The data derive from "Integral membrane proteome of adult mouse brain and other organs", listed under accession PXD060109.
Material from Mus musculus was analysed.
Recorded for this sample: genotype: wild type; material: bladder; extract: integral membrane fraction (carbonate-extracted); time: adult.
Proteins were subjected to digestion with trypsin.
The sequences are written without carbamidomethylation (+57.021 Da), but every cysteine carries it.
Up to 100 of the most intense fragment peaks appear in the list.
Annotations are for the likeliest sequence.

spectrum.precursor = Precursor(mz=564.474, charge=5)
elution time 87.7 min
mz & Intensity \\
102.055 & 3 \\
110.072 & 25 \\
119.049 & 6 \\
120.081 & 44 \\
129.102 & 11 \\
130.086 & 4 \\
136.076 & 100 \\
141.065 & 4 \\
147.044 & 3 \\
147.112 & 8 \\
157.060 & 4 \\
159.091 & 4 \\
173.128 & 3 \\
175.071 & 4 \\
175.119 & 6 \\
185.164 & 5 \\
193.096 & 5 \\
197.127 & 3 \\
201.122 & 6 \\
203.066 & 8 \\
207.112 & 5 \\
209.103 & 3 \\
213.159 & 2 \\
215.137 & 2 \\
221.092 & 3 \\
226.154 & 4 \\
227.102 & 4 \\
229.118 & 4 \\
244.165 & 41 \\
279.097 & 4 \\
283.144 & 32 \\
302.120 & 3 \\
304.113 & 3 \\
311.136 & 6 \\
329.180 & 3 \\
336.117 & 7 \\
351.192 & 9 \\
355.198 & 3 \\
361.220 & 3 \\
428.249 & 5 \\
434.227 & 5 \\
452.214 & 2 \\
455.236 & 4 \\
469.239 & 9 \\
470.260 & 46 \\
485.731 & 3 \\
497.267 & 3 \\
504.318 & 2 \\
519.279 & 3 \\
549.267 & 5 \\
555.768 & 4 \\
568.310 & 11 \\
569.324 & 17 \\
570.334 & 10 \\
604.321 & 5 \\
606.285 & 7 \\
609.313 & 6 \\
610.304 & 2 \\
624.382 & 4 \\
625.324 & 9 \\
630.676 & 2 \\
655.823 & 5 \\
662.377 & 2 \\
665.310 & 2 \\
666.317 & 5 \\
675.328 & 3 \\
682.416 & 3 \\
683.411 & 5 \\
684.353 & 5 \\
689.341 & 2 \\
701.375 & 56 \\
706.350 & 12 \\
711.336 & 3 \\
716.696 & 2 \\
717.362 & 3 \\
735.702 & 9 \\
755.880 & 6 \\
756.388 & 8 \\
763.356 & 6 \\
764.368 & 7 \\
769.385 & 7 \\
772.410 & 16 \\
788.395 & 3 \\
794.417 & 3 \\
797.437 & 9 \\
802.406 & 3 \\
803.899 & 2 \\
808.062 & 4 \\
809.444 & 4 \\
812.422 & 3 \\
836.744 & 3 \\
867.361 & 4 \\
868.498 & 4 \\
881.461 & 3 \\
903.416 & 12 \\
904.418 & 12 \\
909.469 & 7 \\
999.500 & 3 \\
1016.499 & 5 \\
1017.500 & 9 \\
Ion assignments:
175.119	y1 +R
604.321	y5
701.375	y6 +P
351.192	y6²⁺
772.410	y7 +A
909.469	y8 +H
455.236	y8²⁺
549.267	y10²⁺ +GM
606.285	y11²⁺ +N
655.823	y12²⁺ +V
706.350	y13²⁺ +T
755.880	y14²⁺ +V
812.422	y15²⁺ +L
716.696	y20³⁺
735.702	y21³⁺ +G
769.385	y22³⁺ +T
836.744	y24³⁺ +SD
311.136	b2 +YF
684.353	y6-NH3
283.144	a2
173.128	internal VT-CO
175.071	internal SD-CO
185.164	internal LV-CO
201.122	internal VT
203.066	internal SD
209.103	internal HA
213.159	internal LV
304.113	internal SDT
110.072	H immonium
120.081	F immonium
136.076	Y immonium
756.388	y14²⁺ iso1
Proposed sequence: YFSDTGGSDKHLVTVNGMHAPGLCVR
Chance of being right: 99%
Mods: only the fixed ones | Intensity explained: 51% | Cleavages seen: 15 of 25 | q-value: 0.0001 | Residues the ladder does not order: Y1-F2, S3-D4, G7-H11, G17-M18, G22-V25